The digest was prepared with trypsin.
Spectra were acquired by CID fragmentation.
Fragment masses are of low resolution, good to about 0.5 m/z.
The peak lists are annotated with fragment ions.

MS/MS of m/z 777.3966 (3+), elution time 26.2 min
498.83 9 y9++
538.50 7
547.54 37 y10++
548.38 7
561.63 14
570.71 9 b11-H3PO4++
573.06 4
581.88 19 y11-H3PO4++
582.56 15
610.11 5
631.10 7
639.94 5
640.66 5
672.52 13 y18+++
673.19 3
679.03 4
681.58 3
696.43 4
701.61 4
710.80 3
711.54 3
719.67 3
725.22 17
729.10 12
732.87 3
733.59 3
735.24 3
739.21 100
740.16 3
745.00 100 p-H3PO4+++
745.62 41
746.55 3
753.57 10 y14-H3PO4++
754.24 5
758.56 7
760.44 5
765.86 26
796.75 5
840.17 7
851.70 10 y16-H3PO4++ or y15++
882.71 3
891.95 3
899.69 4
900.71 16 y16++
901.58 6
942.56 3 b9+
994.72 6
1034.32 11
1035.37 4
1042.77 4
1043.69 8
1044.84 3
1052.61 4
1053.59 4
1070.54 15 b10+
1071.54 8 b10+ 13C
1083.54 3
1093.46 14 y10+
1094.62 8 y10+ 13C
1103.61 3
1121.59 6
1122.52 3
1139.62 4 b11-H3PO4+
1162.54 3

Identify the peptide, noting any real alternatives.
EADSKPVSQKS[Phospho]PPPAEKVEVK, very high, 98%